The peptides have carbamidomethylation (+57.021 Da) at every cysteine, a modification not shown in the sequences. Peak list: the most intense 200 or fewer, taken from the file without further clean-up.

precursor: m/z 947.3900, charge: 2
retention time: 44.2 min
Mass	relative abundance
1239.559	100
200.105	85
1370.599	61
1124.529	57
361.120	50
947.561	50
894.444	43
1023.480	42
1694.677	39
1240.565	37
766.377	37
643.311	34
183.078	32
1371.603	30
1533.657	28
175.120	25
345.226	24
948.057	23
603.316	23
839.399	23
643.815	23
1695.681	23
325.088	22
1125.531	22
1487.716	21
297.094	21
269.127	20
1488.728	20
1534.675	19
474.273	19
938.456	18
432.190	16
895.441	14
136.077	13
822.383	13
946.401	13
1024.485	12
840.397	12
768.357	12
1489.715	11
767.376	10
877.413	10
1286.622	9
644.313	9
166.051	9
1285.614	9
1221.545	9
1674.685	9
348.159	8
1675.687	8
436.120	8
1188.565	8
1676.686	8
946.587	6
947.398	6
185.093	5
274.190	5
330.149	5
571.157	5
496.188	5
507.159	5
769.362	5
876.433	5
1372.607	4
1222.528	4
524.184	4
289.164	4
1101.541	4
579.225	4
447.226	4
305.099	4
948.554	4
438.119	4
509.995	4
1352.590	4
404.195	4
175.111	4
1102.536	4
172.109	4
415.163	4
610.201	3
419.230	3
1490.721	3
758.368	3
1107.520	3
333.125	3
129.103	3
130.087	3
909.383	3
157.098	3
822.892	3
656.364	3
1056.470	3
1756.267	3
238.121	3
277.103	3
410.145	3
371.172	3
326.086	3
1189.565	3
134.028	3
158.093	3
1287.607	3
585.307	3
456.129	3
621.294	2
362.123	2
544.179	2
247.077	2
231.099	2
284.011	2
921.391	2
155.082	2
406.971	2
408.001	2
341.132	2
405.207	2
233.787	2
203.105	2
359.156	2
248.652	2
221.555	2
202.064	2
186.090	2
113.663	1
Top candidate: AQ[+0.9840]CYMDTEQYEEAVR
Certainty: very high
Competing matches: nothing close
Mods: deamidation on Q2
Protein: DnaJ homolog subfamily C member 7 (DNAJC7, Q99615)
Residues: 335-349
Precursor neutral mass: 1892.765 Da
Fragment matches: 175.120 -> y1; 274.190 -> y2; 345.226 -> y3; 474.273 -> y4; 603.316 -> y5; 766.377 -> y6; 894.444 -> y7; 1023.480 -> y8; 1124.529 -> y9; 1239.559 -> y10; 1370.599 -> y11; 1533.657 -> y12; 361.120 -> b3; 524.184 -> b4; 158.093 -> y1-NH3; 585.307 -> y5-H2O; 876.433 -> y7-H2O; 877.413 -> y7-NH3; 1221.545 -> y10-H2O; 1222.528 -> y10-NH3; 1352.590 -> y11-H2O; 183.078 -> b2-H2O; 507.159 -> b4-NH3; 333.125 -> a3; 496.188 -> a4; 947.398 -> p++; 203.105 -> TE-CO internal; 231.099 -> TE internal; 247.077 -> MD internal; 359.156 -> TEQ internal; 136.077 -> Imm-Y; 362.123 -> b3 isotope; 767.376 -> y6 isotope; 895.441 -> y7 isotope; 1024.485 -> y8 isotope; 1125.531 -> y9 isotope; 1240.565 -> y10 isotope; 1371.603 -> y11 isotope; 1372.607 -> y11 2nd isotope

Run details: The sample was prepared from Homo sapiens. The digesting enzyme was trypsin. How were the ions fragmented? By HCD.